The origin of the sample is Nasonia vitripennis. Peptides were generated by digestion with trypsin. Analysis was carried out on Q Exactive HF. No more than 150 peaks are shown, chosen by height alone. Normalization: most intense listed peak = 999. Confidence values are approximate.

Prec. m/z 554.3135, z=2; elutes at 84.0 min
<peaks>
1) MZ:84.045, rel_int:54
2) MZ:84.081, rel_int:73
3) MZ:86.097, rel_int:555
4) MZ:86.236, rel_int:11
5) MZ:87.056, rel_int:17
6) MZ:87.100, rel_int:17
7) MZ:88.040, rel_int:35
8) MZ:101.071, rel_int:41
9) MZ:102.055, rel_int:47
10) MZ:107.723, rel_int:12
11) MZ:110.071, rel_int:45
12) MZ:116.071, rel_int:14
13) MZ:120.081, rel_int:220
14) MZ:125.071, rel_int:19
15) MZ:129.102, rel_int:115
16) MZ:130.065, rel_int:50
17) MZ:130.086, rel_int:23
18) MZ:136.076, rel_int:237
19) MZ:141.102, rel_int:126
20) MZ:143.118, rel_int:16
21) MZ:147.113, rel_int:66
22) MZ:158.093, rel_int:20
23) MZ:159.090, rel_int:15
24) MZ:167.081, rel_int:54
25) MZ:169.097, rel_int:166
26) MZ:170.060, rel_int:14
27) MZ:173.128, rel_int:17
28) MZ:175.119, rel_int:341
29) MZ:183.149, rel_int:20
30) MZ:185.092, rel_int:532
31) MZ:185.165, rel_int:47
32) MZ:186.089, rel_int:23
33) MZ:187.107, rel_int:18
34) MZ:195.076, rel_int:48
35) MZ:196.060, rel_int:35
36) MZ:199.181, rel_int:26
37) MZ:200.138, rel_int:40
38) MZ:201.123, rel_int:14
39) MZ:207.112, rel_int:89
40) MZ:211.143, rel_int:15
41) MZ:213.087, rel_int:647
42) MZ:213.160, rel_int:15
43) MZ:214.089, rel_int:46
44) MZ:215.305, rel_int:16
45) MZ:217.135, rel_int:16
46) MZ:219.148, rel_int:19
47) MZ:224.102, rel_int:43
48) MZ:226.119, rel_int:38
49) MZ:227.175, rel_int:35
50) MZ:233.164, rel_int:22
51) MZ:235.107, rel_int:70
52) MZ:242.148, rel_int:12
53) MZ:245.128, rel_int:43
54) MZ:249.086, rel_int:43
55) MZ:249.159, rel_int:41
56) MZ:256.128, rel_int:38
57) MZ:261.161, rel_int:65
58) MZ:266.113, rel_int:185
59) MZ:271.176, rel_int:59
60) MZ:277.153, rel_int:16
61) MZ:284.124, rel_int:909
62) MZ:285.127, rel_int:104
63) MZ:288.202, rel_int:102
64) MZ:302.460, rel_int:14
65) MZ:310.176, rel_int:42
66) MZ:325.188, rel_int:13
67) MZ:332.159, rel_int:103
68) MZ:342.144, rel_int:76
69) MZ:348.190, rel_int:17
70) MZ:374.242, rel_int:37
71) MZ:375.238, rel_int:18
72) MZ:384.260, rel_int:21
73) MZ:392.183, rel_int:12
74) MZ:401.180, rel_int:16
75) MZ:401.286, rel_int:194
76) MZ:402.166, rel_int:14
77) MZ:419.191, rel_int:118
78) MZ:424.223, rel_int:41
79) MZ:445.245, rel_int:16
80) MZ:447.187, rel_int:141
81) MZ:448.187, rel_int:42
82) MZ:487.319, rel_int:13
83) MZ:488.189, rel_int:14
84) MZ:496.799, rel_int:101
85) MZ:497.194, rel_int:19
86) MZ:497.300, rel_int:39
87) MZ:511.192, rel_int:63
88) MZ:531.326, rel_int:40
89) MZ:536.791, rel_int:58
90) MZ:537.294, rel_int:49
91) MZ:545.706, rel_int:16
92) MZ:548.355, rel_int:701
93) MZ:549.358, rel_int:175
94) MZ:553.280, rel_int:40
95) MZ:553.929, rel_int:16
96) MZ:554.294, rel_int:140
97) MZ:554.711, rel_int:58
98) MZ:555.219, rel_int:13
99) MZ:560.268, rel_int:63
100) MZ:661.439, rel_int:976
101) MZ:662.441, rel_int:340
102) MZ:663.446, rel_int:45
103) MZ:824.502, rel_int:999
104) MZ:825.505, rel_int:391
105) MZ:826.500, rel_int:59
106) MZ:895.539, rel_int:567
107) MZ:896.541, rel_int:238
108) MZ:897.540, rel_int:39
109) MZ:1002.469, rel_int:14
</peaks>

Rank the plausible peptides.
DPAYLFLIR
ID confidence: 99%
Other possibilities: none

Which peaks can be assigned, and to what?
86.097: immonium L/I
87.100: immonium L/I 13C
88.040: a_1
120.081: immonium F
136.076: immonium Y
141.102: internal-PA-CO
158.093: y_1-NH3
169.097: internal-PA
175.119: y_1
185.092: a_2
195.076: b_2-H2O
199.181: internal-LI-CO
207.112: internal-AY-CO
213.087: b_2
214.089: b_2 13C
227.175: internal-LI
233.164: internal-LF-CO
235.107: internal-AY
249.159: internal-YL-CO
256.128: a_3
261.161: internal-LF
266.113: b_3-H2O
271.176: y_2-NH3
277.153: internal-YL
284.124: b_3
285.127: b_3 13C
288.202: y_2
332.159: internal-PAY
348.190: internal-AYL
374.242: internal-LFL
384.260: y_3-NH3
401.286: y_3
419.191: a_4
424.223: internal-YLF
445.245: internal-PAYL
447.187: b_4
448.187: b_4 13C
496.799: y_8 2+
497.300: y_8 2+ 13C
531.326: y_4-NH3
548.355: y_4
549.358: y_4 13C
560.268: b_5
661.439: y_5
662.441: y_5 13C
663.446: y_5 13C2
824.502: y_6
825.505: y_6 13C
895.539: y_7
896.541: y_7 13C
897.540: y_7 13C2